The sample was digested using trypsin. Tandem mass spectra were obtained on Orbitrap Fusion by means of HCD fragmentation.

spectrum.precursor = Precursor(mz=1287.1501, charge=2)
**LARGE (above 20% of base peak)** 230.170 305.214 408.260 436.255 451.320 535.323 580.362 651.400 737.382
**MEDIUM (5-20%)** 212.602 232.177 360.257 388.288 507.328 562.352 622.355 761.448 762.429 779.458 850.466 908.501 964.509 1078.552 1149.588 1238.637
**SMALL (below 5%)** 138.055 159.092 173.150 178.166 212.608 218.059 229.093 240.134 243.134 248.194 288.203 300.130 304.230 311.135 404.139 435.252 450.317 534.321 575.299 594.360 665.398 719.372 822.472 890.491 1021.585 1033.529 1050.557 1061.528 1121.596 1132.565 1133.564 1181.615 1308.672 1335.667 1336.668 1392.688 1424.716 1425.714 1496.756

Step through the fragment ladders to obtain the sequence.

The 2+ precursor at m/z 1287.1501 corresponds to a neutral mass of 2572.286 Da.

For the y series, read from the C-terminus and start from water plus a proton (19.018):
y1 451.320: +432.302 = K(+304.21)
y2 580.362: +129.042 = E
y3 651.400: +71.038 = A
y4 779.458: +128.058 = Q
y5 908.501: +129.043 = E
y6 1021.585: +113.084 = L/I
y7 1181.615: +160.030 = C(+57.02)
y8 1238.637: +57.022 = G
y9 1424.716: +186.079 = W
From the final y ion to the full peptide (MH+): 1148.58 = a gap (residues unknown)

b series from the N-terminal end, starting value H+ (1.007):
b1 436.255: +435.248 = M with the terminal +304.21
b2 535.323: +99.068 = V
b3 622.355: +87.032 = S
b4 737.382: +115.027 = D
b5 850.466: +113.084 = L/I
b6 964.509: +114.043 = N
b7 1078.552: +114.043 = N
b8 1149.588: +71.036 = A
b9 1335.667: +186.079 = W
b10 1392.688: +57.021 = G

It matches [TMTpro]-MVSDINNAWGC[Carbamidomethyl]LEQAEK[TMTpro], which is 2572.291 Da by calculation. The steps do not tell L from I, so the letters chosen there are not shown by the ladders.

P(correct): 0.99
Matched peaks:
159.092,W immonium
218.059,internal GC[Carbamidomethyl]
229.093,internal NN
243.134,internal LE
300.130,internal NNA
305.214,cleaved tag
404.139,internal WGC[Carbamidomethyl]
408.260,a1
436.255,b1
451.320,y1
507.328,a2
535.323,b2
562.352,y2-H2O
580.362,y2
594.360,a3
622.355,b3
651.400,y3
719.372,b4-H2O
737.382,b4
761.448,y4-H2O
762.429,y4-NH3
779.458,y4
822.472,a5
850.466,b5
890.491,y5-H2O
908.501,y5
964.509,b6
1021.585,y6
1050.557,a7
1061.528,b7-NH3
1078.552,b7
1121.596,a8
1132.565,b8-NH3
1133.564,b8-NH3 iso1
1149.588,b8
1181.615,y7
1238.637,y8
1335.667,b9
1336.668,b9 iso1
1392.688,b10
1424.716,y9
1425.714,y9 iso1